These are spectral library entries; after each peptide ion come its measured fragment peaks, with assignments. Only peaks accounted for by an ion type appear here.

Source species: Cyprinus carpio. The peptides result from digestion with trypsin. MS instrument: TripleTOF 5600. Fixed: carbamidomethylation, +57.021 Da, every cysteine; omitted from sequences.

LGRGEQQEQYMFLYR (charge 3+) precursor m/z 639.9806
104.05 55 Imm-M
120.08 143 Imm-F
136.08 137 Imm-Y
175.12 82 y1
321.17 167 b6^2
327.21 140 b3
451.26 198 y3
485.28 143 a5
495.26 109 b5-H2O
513.28 365 b5
598.33 906 y4
729.37 985 y5
769.41 477 b7
870.44 128 a8
892.44 999 y6
898.43 626 b8
1003.49 112 y7-NH3
1020.48 659 y7
1026.50 137 b9
1131.51 147 y8-H2O
1149.52 249 y8
1189.53 109 b10
Posterior probability: 99%

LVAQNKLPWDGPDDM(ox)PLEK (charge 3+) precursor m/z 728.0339
185.16 634 a2
200.10 231 internal AQ
213.16 496 b2
243.15 232 internal NK
258.14 149 y2-H2O
284.20 86 b3
314.15 132 internal AQN
399.17 218 internal PWD
480.72 130 y8^2
484.29 130 internal QNKL
486.29 460 y4
509.23 89 y9^2
569.33 100 y5-CH4SO
633.33 443 y5
654.40 174 b6
684.35 145 y6-CH4SO
708.31 206 y12^2
748.36 223 y6
749.47 116 b7-H2O
750.45 111 b7-NH3
767.48 366 b7
863.37 217 y7
885.93 116 y15^2
953.47 878 y17-CH4SO^2
960.44 230 y8
985.47 248 y17^2
1017.45 717 y9
1035.01 88 y18^2
1068.48 219 y10-CH4SO
1132.47 308 y10
1165.64 129 b10
1318.57 146 y11
1351.61 707 y12-CH4SO
1397.62 101 y12-H2O
1415.61 999 y12
1528.70 249 y13
Posterior probability: 99%

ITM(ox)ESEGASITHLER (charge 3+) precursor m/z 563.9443
110.07 330 Imm-H
187.15 330 a2
215.14 524 b2
249.09 323 internal TM(ox)
274.10 137 internal SEG
277.09 194 internal M(ox)E
417.24 266 y3
492.27 201 y9^2
554.31 518 y4
638.33 324 y5-NH3
655.35 999 y5
855.46 600 y7
926.51 201 y8
965.51 129 y9-H2O
983.54 801 y9
1199.60 323 y11
Posterior probability: 99%